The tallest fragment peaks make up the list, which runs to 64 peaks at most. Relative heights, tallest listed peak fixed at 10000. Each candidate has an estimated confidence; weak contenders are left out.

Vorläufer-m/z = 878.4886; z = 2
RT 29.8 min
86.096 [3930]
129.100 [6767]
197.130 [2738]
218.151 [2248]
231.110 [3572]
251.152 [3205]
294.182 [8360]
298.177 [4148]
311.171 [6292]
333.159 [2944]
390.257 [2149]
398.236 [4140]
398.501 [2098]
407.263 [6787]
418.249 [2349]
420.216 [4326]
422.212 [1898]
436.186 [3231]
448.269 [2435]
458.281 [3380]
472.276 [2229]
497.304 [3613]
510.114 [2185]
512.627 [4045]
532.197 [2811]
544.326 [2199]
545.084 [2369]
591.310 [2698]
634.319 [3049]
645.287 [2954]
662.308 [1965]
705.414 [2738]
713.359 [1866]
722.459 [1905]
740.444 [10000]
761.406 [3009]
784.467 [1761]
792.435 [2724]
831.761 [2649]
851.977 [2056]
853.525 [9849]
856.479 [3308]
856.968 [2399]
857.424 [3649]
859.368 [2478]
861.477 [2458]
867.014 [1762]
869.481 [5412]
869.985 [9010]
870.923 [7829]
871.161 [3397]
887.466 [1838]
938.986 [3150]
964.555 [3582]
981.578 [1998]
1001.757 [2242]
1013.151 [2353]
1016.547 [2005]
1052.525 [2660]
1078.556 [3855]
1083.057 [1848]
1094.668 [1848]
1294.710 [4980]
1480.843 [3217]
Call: QFGSELLQLPVHLFK - 99%
Chemical formula: C84H130N20O21 | Intensity explained: 40% | Bond coverage: 9 of 14 | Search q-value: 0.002 | Observed mass: 1754.963 Da | Peptide ends: one end was not made by the enzyme
Annotation: 86.096: imm(L/I); 129.100: y1-H2O; 294.182: y2; 333.159: b3; 407.263: y3; 532.197: b5-NH3; 544.326: y4; 634.319: a6; 645.287: b6-NH3; 662.308: b6; 740.444: y6; 853.525: y7; 869.481: prec-H2O^2; 869.985: prec-NH3^2; 964.555: y8-NH3; 981.578: y8; 1016.547: b9; 1094.668: y9; 1480.843: y13

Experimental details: Peptides were produced with trypsin as the protease. Fragmentation technique: CID.